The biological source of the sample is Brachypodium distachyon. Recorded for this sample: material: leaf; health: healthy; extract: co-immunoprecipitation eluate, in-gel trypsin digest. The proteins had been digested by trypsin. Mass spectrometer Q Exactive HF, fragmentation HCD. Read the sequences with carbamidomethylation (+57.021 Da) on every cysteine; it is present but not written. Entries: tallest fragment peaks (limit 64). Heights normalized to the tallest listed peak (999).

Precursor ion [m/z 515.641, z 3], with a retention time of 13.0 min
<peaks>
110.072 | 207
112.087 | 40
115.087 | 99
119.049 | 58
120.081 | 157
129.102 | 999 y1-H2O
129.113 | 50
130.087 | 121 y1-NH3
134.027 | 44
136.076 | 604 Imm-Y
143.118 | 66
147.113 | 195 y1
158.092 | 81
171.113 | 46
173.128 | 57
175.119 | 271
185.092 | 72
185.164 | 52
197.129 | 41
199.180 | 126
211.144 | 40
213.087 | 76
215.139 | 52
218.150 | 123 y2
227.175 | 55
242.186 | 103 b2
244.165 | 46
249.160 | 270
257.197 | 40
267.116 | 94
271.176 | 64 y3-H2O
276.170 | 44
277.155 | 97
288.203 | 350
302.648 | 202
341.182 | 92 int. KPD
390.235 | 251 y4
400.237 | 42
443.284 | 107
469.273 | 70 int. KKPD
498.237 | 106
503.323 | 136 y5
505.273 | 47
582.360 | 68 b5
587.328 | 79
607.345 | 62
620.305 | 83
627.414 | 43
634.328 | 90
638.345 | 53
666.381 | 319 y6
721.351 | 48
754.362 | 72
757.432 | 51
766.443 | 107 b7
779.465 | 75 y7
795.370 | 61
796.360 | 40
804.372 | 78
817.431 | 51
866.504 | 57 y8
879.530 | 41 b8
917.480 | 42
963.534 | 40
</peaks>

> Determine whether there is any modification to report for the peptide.
Negative.

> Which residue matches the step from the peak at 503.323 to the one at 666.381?
Observed 163.058, residue mass 163.063, matched to tyrosine (Y).

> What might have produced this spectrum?
LKKPDPSIYITAAK, 0.99

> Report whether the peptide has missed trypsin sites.
1 left uncut: after K2.

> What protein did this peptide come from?
Haloacid dehalogenase-like hydrolase domain-containing protein (LOC100823594, A0A0Q3IDY0), residues 233 to 246.

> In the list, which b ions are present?
b2, b5, b7 and b8.

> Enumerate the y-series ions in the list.
y1, y2, y4, y5, y6, y7 and y8.